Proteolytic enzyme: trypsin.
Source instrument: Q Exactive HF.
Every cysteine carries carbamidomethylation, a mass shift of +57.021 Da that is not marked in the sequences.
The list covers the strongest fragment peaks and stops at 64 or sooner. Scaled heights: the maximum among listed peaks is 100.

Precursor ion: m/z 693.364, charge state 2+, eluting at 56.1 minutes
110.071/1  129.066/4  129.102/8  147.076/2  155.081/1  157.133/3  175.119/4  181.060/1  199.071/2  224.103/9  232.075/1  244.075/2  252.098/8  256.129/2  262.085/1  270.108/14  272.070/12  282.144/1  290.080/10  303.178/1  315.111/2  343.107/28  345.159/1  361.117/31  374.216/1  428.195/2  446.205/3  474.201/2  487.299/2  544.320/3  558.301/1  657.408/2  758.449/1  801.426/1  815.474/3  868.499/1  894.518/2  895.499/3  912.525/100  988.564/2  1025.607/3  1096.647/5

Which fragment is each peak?
internal PG = 155.081, y1 = 175.119, internal CA = 232.075, internal PGT = 256.129, a2 = 262.085, b2-H2O = 272.070, b2 = 290.080, y2 = 303.178, b3-H2O = 343.107, internal CAI = 345.159, b3 = 361.117, y3 = 374.216, a4 = 446.205, b4 = 474.201, y4 = 487.299, y5 = 544.320, y6 = 657.408, y7 = 758.449, y8 = 815.474, y9-H2O = 894.518, y9-NH3 = 895.499, y9 = 912.525, y10 = 1025.607, y11 = 1096.647

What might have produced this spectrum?
ECAIPGTLGLAQR
Chance of being right: 99%
Competing matches: nothing close

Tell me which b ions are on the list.
b2, b3 and b4.

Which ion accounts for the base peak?
mz=912.525; ion=y9; description=the last 9 residues (PGTLGLAQR), charge 1+